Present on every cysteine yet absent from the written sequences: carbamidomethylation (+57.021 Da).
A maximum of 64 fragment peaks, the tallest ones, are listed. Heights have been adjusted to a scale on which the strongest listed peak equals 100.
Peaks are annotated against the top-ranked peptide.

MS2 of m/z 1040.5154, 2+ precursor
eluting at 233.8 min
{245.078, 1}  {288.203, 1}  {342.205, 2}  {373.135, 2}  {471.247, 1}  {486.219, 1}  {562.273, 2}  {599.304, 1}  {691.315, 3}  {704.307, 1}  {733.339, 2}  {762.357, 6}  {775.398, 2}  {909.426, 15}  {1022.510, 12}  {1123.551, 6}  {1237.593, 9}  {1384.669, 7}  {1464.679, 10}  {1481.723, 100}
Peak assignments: 288.203 [y2]; 562.273 [y4]; 691.315 [y5]; 762.357 [y6]; 909.426 [y7]; 1022.510 [y8]; 1123.551 [y9]; 1237.593 [y10]; 1384.669 [y11]; 1481.723 [y12]; 342.205 [b3]; 471.247 [b4]; 599.304 [b5]; 245.078 [int. DE]; 373.135 [int. DEQ]; 486.219 [int. LDEQ]
Candidate peptides: {"LLDEQPFNTLFAENCIR": "99%"}
Elemental formula: C92H142N24O29S | Matched intensity: 92% | Bonds covered: 12 of 16 | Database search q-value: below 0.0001 | Observed mass: 2079.016 Da | Order not shown by the fragments: L1-D3, N14-C15, I16-R17

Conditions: Species listed for the study: Homo sapiens and Toxoplasma gondii RH. The sample: strain: RH AP2XII-1 mAID / AP2XI-2 mAID; material: infected human foreskin fibroblast cells; genotype: AP2XII-1 and AP2XI-2 conditional double knockdown (auxin-inducible degron); treatment: indole-3-acetic acid (AP2 depletion); time: 48 h; medium: DMEM with 10% fetal bovine serum. Protease: trypsin. Measured on Q Exactive HF.